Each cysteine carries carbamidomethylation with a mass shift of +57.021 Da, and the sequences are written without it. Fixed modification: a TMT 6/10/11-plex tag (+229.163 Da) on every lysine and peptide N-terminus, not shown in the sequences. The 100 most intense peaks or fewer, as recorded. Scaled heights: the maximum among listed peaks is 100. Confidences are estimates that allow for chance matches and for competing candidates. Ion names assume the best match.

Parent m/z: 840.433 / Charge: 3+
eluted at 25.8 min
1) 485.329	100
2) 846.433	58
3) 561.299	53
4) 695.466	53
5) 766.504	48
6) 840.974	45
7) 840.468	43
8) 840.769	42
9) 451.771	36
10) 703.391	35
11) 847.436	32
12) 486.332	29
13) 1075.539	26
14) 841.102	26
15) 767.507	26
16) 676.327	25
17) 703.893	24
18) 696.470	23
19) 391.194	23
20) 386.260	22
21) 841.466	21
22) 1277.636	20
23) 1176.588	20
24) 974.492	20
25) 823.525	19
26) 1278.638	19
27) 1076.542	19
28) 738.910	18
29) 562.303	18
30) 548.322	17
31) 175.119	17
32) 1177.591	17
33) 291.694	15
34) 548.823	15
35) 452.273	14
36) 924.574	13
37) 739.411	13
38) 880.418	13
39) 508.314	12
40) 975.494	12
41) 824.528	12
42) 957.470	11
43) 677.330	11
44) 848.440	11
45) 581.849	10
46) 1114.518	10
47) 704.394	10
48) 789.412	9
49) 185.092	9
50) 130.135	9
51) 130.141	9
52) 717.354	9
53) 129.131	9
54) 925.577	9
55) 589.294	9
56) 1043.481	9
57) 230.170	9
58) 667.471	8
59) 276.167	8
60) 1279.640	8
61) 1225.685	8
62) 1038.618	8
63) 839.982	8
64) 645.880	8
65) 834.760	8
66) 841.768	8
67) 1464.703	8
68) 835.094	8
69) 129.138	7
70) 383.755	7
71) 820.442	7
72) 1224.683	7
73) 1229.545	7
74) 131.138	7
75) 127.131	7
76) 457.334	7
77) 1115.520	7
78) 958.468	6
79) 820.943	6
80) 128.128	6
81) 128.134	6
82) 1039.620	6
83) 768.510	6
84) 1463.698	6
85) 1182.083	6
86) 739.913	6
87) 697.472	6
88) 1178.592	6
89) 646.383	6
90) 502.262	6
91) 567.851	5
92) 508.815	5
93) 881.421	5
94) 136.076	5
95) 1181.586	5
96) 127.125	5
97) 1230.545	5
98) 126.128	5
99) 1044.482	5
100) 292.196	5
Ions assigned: 175.119 y1, 276.167 y2, 502.262 y4, 589.294 y5, 717.354 y6, 880.418 y7, 1043.481 y8, 1114.518 y9, 1229.545 y10, 451.771 b4(2+), 508.314 b5(2+), 581.849 b6(2+), 645.880 b7(2+), 703.391 b8(2+), 738.910 b9(2+), 820.442 b10(2+), 834.760 parent-NH3(3+), 136.076 imm Y, 230.170 cleaved tag, 126.128 tag reporter, 127.125 tag reporter, 127.131 tag reporter, 128.128 tag reporter, 128.134 tag reporter, 129.131 tag reporter, 129.138 tag reporter, 130.135 tag reporter, 130.141 tag reporter, 131.138 tag reporter, 452.273 b4(2+)+i, 508.815 b5(2+)+i, 646.383 b7(2+)+i, 703.893 b8(2+)+i, 704.394 b8(2+)+2i, 739.411 b9(2+)+i, 739.913 b9(2+)+2i, 820.943 b10(2+)+i, 835.094 parent-NH3(3+)+i, 881.421 y7+i, 1044.482 y8+i, 1115.520 y9+i, 1230.545 y10+i
Proposed sequence: KAEDLFQDAYYQSPETR
Match confidence: very high
Runners-up: none close
Modifications: only the fixed ones | Elemental formula: C107[13C]8H173N25[15N]2O36 | Intensity explained: 27% | Bonds covered: 12 of 16 | Protein's organism: Homo sapiens | Observed mass: 2518.277 Da | Order not shown by the fragments: K1-D4, P14-E15

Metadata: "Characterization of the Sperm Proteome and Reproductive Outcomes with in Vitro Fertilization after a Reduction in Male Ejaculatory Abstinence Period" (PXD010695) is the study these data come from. Biological source: Homo sapiens. Sample conditions: material: sperm from semen; clinical group: normal. Protease for the digest: trypsin. The mass spectrometer used was Orbitrap Fusion, with HCD as the fragmentation method.